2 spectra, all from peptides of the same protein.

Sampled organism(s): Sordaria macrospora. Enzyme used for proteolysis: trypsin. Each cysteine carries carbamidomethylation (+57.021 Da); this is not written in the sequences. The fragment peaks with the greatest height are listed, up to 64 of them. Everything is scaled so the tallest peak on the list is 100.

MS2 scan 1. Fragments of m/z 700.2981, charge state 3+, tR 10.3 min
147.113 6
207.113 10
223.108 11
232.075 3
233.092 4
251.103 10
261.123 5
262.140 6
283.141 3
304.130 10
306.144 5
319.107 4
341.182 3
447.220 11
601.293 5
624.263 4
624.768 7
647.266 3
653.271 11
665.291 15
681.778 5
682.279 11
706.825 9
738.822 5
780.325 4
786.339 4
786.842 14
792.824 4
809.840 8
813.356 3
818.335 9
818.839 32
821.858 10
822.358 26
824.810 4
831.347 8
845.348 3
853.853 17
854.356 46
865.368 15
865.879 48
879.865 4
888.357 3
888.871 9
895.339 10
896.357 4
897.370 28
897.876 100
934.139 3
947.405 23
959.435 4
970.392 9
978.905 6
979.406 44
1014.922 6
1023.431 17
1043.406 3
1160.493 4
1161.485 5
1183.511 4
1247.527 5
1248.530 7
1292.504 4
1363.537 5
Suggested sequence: AAYSACIDSHKDDAM[Oxidation]GQDK (confidence 0.99)
Peak identities: 147.113 y1, 262.140 y2, 306.144 b3, 319.107 internal-SAC, 447.220 y4, 601.293 y6-CH4SO, 624.263 y11²⁺, 647.266 y6-H2O, 665.291 y6, 681.778 y12²⁺, 780.325 y7, 786.339 y14-CH4SO²⁺, 809.840 y14-NH3²⁺, 818.335 y14²⁺, 821.858 y15-CH4SO²⁺, 831.347 y8-CH4SO, 845.348 y15-NH3²⁺, 853.853 y15²⁺, 865.368 y16-CH4SO²⁺, 888.357 y16-H2O²⁺, 888.871 y16-NH3²⁺, 895.339 y8, 897.370 y16²⁺, 959.435 y9-CH4SO, 970.392 y17-NH3²⁺, 978.905 y17²⁺, 1023.431 y9, 1160.493 y10, 1247.527 y11, 1248.530 y11 isotope

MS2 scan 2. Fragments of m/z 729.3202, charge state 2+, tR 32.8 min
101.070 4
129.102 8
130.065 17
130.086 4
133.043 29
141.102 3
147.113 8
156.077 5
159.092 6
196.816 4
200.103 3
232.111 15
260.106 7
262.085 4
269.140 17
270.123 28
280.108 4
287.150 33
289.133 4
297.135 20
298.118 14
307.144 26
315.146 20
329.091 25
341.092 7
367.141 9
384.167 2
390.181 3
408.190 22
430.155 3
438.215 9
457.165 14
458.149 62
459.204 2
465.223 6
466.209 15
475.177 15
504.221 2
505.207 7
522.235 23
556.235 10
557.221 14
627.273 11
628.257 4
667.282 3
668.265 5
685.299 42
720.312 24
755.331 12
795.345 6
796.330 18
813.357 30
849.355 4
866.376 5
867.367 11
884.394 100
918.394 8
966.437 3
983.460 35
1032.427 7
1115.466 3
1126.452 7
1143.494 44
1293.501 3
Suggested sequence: QWCVAQYNTCK (confidence 0.99)
Peak identities: 101.070 a1, 129.102 y1-H2O, 130.086 y1-NH3, 133.043 immonium C(cam), 147.113 y1, 159.092 immonium W, 200.103 internal-AQ, 232.111 internal-CV-CO, 260.106 internal-CV, 262.085 internal-TC, 287.150 a2, 289.133 y2-H2O, 297.135 b2-H2O, 298.118 b2-NH3, 307.144 y2, 315.146 b2, 390.181 y3-H2O, 408.190 y3, 457.165 b3-H2O, 458.149 b3-NH3, 459.204 internal-CVAQ, 475.177 b3, 504.221 y4-H2O, 505.207 y4-NH3, 522.235 y4, 556.235 b4-H2O, 557.221 b4-NH3, 627.273 b5-H2O, 628.257 b5-NH3, 667.282 y5-H2O, 685.299 y5, 720.312 precursor-H2O²⁺, 755.331 b6-H2O, 795.345 y6-H2O, 796.330 y6-NH3, 813.357 y6, 866.376 y7-H2O, 867.367 y7-NH3, 884.394 y7, 918.394 b7-H2O, 966.437 y8-NH3, 983.460 y8, 1143.494 y9

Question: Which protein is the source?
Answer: DUF7707 domain-containing protein (SMACR_04937, A0A8S8ZJC3).

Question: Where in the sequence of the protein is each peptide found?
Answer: QWCVAQYNTCK (40-50), AAYSACIDSHKDDAMGQDK (96-114).

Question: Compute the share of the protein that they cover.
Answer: That is 30 of 200 residues, so 15%.